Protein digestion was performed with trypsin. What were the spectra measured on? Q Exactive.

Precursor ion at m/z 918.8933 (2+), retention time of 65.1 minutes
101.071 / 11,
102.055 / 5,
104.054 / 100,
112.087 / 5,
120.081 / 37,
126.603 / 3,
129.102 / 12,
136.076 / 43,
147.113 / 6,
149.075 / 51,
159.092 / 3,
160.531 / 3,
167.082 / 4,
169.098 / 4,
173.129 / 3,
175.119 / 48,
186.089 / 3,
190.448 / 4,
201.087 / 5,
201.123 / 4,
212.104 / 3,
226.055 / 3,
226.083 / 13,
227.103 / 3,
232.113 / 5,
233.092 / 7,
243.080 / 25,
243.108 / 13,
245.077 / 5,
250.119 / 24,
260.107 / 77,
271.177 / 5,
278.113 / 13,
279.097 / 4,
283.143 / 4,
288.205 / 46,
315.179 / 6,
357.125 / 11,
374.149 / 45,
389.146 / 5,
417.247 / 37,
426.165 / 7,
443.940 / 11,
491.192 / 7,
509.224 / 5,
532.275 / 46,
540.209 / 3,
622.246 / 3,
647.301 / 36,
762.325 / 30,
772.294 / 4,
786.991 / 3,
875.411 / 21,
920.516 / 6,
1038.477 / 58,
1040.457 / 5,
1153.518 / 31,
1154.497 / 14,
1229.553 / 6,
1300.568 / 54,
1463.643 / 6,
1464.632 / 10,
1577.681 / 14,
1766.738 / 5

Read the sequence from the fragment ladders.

Given a precursor m/z of 918.8933 and a charge of 2+, the neutral mass equals 1835.772 Da.

y series from the C-terminal end, starting value H2O + H+ (19.018):
y1 175.119: +156.101 = R
y2 288.205: +113.086 = L/I
y3 417.247: +129.042 = E
y4 532.275: +115.028 = D
y5 647.301: +115.026 = D
y6 762.325: +115.024 = D
y7 875.411: +113.086 = L/I
y8 1038.477: +163.066 = Y
y9 1153.518: +115.041 = D
y10 1300.568: +147.050 = F
y11 1463.643: +163.075 = Y
y12 1577.681: +114.038 = N
From the last y ion up to MH+: 259.10 = a gap (could be C(+57.02) + V, or M + Q, in either order)

With a proton (1.007) as the starting point, the b ladder from the N-terminus reads:
b2 260.107: +259.100 = a gap (could be C(+57.02) + V, or M + Q, in either order)
b3 374.149: +114.042 = N

The steps fix <259.100>NYFDYLDDDELR, where a mass stands for residues that they leave open. Read L as L or I.

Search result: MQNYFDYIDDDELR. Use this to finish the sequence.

- MQ: calculated 259.099, observed 259.100
Peptide mass: 1835.767 Da (calculated).

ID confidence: 0.99
Fragment ions: 101.071 is imm. Q, 102.055 is imm. E, 104.054 is imm. M, 112.087 is imm. R-NH3, 120.081 is imm. F, 136.076 is imm. Y, 175.119 is y1, 232.113 is a2, 243.080 is b2-NH3, 243.108 is internal-QN, 245.077 is internal-DE, 250.119 is internal-NY-CO, 260.107 is b2, 271.177 is y2-NH3, 278.113 is internal-NY, 279.097 is internal-DY, 288.205 is y2, 357.125 is b3-NH3, 374.149 is b3, 417.247 is y3, 426.165 is internal-YFD, 532.275 is y4, 540.209 is internal-NYFD, 647.301 is y5, 762.325 is y6, 875.411 is y7, 1038.477 is y8, 1153.518 is y9, 1300.568 is y10, 1463.643 is y11, 1577.681 is y12